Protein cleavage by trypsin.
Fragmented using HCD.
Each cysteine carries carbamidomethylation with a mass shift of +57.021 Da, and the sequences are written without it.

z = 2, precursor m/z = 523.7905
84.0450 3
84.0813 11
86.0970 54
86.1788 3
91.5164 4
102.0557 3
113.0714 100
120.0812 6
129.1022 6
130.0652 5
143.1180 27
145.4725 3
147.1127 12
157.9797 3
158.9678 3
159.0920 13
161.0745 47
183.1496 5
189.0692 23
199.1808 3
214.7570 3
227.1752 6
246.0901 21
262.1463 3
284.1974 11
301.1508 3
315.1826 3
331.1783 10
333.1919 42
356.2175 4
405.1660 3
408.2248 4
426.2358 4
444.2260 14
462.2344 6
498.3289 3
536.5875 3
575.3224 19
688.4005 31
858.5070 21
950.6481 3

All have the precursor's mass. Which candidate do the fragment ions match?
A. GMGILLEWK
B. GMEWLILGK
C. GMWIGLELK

Answer: A
Per candidate, the matched b and y ions number 8 for A, 3 for B and 3 for C.

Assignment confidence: 99%
Marked peaks: imm(E-H2O) = 84.0450, imm(K-NH3) = 84.0813, imm(L/I) = 86.0970, imm(E) = 102.0557, y1-H2O = 129.1022, y1 = 147.1127, imm(W) = 159.0920, a2 = 161.0745, b2 = 189.0692, internal IL-CO = 199.1808, internal IL = 227.1752, b3 = 246.0901, internal GIL = 284.1974, y2-H2O = 315.1826, y2 = 333.1919, internal LLE = 356.2175, y3-H2O = 444.2260, y3 = 462.2344, y4 = 575.3224, y5 = 688.4005, y7 = 858.5070